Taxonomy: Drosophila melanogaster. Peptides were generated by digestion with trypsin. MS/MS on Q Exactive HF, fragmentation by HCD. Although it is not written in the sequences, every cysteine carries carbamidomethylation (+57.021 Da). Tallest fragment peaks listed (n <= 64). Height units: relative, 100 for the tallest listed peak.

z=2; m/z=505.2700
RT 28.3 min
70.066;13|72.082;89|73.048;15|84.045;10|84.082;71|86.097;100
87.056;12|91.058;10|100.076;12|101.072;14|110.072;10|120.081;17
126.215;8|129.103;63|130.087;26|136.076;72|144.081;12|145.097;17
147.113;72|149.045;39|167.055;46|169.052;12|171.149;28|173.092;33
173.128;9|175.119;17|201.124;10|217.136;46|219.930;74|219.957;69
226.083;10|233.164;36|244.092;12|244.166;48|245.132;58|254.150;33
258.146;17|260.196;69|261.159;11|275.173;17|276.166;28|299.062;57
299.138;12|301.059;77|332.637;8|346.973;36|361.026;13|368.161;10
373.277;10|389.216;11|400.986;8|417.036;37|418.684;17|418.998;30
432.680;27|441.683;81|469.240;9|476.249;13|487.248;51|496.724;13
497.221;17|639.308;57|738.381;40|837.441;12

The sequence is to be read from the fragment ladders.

For the precursor at m/z 505.2700 in charge state 2+, the neutral mass is 1008.525 Da.

The y series is read from the C-terminus and starts from water plus a proton (19.018):
y1 147.113: +128.095 = K
y? 275.173: +128.060 = possibly Q, or A + G (order not shown)
y? 389.216: +114.043 = N
y? 476.249: +87.033 = S
y? 639.308: +163.059 = Y
y? 738.381: +99.073 = V
y? 837.441: +99.060 = V
From the final y ion to the whole peptide (MH+): 172.09 = possibly A + T (order not shown)

So far the sequence reads <gap 172.09>VVYSN<gap 128.060>K, with masses in place of the unread parts.

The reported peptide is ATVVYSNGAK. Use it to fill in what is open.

- AT: calculated 172.085, observed 172.09
- GA: calculated 128.059, observed 128.060
The whole peptide comes to 1008.524 Da, against 1008.525 measured.

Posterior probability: 0.99
Ions assigned: 72.082 = imm V | 84.082 = imm K-NH3 | 87.056 = imm N | 129.103 = y1-H2O+ | 130.087 = y1-NH3+ | 136.076 = imm Y | 145.097 = a2+ | 147.113 = y1+ | 173.092 = b2+ | 201.124 = y2-NH3+ | 244.166 = a3+ | 254.150 = b3-H2O+ | 258.146 = y3-NH3+ | 275.173 = y3+ | 389.216 = y4+ | 476.249 = y5+ | 639.308 = y6+ | 738.381 = y7+ | 837.441 = y8+